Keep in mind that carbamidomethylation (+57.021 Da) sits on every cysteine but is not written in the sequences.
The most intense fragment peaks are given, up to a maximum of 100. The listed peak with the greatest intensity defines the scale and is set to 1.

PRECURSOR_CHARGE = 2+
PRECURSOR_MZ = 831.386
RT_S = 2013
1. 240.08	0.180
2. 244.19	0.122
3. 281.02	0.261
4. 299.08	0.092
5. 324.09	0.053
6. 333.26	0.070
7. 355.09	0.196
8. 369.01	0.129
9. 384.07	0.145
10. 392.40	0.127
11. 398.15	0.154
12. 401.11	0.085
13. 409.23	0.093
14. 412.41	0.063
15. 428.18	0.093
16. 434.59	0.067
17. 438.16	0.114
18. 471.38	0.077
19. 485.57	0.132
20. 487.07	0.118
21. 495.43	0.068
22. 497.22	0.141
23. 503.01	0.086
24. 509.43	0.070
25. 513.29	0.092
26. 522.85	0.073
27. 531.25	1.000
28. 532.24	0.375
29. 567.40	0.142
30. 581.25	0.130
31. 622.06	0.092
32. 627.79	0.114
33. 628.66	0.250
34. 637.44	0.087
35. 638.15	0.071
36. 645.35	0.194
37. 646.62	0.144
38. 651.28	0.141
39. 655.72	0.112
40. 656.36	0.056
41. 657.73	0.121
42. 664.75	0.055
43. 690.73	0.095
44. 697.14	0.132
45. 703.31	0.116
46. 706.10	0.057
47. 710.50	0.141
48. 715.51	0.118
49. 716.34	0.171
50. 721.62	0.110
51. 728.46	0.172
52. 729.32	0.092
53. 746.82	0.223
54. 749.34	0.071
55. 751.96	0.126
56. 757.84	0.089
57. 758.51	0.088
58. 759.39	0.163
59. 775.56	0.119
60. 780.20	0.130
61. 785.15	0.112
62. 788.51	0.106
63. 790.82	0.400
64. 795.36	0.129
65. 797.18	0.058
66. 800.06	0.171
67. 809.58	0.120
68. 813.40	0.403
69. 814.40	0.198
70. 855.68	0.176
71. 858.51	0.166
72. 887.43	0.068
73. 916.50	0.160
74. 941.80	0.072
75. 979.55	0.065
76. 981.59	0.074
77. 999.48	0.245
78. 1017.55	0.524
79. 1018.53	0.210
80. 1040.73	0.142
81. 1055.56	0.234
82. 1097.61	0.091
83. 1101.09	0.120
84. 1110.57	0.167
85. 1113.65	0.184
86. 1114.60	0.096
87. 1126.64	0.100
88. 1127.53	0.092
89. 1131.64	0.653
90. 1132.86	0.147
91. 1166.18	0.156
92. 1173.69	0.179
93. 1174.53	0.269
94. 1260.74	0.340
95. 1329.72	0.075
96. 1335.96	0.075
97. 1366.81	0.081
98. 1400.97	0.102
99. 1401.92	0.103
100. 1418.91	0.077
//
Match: GSVSASEQGTLNPTAQD (99%)
Calculated mass: 1660.7540 Da
Bonds covered: 8 of 16
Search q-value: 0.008
Protein match: ATP-dependent DNA helicase Q5 (RECQL5, O94762)
Residues: 885-901
Precursor neutral mass: 1660.757 Da
Fragment matches: 333.26 -> y3; 531.25 -> y5; 645.35 -> y6; 758.51 -> y7; 916.50 -> y9; 1173.69 -> y11; 1260.74 -> y12; 1418.91 -> y14; 244.19 -> b3; 1017.55 -> b11; 1131.64 -> b12; 1329.72 -> b14; 513.29 -> y5-H2O; 471.38 -> b6-H2O; 728.46 -> b8-H2O; 887.43 -> b10-NH3; 999.48 -> b11-H2O; 1113.65 -> b12-H2O; 532.24 -> y5 M+1; 729.32 -> b8-H2O M+1; 1018.53 -> b11 M+1

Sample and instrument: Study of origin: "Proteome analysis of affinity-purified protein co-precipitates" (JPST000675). The sample was prepared from Homo sapiens. Proteins co-purifying with affinity-purified constructs from nucleosome/chromatin fractions of HEK293T cells were identified by mass spectrometry. Conditions of this sample: strain: HEK293T; material: nucleosome/chromatin fraction; extract: affinity purification. Protease used: trypsin. Fragments were measured at unit resolution, so match them within 0.5 m/z.